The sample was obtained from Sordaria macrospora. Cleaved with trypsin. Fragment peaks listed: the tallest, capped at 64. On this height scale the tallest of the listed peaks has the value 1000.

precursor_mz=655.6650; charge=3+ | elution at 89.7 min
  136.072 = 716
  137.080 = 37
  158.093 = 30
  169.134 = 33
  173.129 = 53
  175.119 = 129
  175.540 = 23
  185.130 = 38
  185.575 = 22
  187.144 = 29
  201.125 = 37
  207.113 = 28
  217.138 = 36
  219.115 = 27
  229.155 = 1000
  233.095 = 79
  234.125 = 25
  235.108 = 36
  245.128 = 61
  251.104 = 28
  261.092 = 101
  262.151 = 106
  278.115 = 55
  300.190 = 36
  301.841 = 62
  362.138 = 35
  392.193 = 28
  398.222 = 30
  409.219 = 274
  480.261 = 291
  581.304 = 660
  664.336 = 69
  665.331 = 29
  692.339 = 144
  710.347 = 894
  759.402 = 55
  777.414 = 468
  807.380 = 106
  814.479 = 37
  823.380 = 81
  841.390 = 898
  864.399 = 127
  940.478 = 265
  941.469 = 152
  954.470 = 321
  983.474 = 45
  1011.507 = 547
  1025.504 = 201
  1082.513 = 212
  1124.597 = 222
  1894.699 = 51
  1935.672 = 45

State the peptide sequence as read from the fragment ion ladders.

Precursor m/z 655.6650, charge 3+, neutral mass 1963.973 Da.

y ions read from the C-terminal end; the starting point is water plus a proton (19.018):
y1 175.119: +156.101 = R
y2 262.151: +87.032 = S
y3 409.219: +147.068 = F
y4 480.261: +71.042 = A
y5 581.304: +101.043 = T
y6 710.347: +129.043 = E
y7 841.390: +131.043 = M
y8 954.470: +113.080 = L/I
y9 1025.504: +71.034 = A
From the final y ion to the whole peptide (MH+): 939.48 = a gap, not read here

We read the b series from the N-terminus, starting from a proton (1.007):
b? 664.336: +663.329 = a gap, not read here
b? 777.414: +113.078 = L/I
b? 940.478: +163.064 = Y
b? 1011.507: +71.029 = A
b? 1124.597: +113.090 = L/I

Combined: <663.329>LYALMETAFSR. These steps give only the mass of each gap. Read L as L or I.

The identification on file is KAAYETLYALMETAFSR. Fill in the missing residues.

KAAYET weighs 663.323, for the gap of 663.329.
The peptide's calculated mass is 1963.971 Da.

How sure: near certain, 99%
Peak annotations: 175.119 [y1]; 262.151 [y2]; 409.219 [y3]; 480.261 [y4]; 581.304 [y5]; 710.347 [y6]; 841.390 [y7]; 954.470 [y8]; 1025.504 [y9]; 664.336 [b6]; 777.414 [b7]; 940.478 [b8]; 1011.507 [b9]; 1124.597 [b10]; 158.093 [y1-NH3]; 392.193 [y3-NH3]; 692.339 [y6-H2O]; 823.380 [y7-H2O]; 759.402 [b7-H2O]; 185.130 [int AL]; 207.113 [int AY-CO]; 219.115 [int AF]; 233.095 [int ME-CO]; 235.108 [int AY]; 261.092 [int ME]; 362.138 [int MET]